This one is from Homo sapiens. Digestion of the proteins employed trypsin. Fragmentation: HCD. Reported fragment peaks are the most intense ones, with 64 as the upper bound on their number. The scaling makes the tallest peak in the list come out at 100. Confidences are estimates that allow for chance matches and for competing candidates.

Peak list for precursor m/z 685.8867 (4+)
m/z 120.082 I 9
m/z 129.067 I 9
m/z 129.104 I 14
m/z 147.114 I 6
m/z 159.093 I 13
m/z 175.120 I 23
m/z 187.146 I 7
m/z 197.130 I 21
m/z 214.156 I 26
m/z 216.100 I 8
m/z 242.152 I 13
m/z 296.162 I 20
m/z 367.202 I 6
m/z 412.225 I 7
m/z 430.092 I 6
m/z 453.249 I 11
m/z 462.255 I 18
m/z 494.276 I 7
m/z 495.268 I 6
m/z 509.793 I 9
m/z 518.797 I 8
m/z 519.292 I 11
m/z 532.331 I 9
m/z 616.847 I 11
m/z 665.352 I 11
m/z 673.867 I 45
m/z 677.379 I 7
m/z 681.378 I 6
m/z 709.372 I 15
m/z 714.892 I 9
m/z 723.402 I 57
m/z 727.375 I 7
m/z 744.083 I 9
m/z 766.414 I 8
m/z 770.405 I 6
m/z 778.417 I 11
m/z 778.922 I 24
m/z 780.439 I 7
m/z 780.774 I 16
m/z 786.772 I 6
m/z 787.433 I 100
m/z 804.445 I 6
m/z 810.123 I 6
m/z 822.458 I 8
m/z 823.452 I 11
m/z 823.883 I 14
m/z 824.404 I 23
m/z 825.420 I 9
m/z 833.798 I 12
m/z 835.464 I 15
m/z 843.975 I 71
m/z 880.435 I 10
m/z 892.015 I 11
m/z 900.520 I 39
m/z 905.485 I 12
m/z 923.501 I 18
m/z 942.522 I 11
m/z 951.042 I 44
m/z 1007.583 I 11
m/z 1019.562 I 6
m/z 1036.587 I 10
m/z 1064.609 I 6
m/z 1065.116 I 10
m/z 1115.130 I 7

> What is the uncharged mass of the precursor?
Result 2739.518 Da; calc: (m/z − 1.00728) × 4.

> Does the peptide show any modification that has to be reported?
No modification to report.

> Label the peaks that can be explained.
  175.12 y(1)+ +R
  616.85 y(9)++
  673.87 y(10)++ +N
  723.40 y(11)++ +V
  787.43 y(12)++ +Q
  843.98 y(13)++ +L
  900.52 y(14)++ +L
  951.04 y(15)++ +T
  1007.58 y(16)++ +L
  1064.61 y(17)++ +N
  1115.13 y(18)++ +T
  810.12 y(20)+++ +AQ
  833.80 y(21)+++ +A
  242.15 b(2)+ +QI
  727.38 b(7)+
  665.35 y(10)-NH3++
  714.89 y(11)-NH3++
  778.92 y(12)-NH3++
  835.46 y(13)-NH3++
  942.52 y(15)-NH3++
  296.16 b(3)-NH3+
  367.20 b(4)-NH3+
  494.28 b(5)-H2O+
  709.37 b(7)-H2O+
  822.46 b(8)-H2O+
  923.50 b(9)-H2O+
  1036.59 b(10)-H2O+
  214.16 a(2)+
  216.10 internal-TN
  120.08 immonium F
  159.09 immonium W
  1065.12 y(17)++ isotope

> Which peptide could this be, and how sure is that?
1. QIAAQTNLTLLQVNNWFINARRR (confident, 99%)

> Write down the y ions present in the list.
y1, y9, y10, y11, y12, y13, y14, y15, y16, y17, y18, y20 and y21.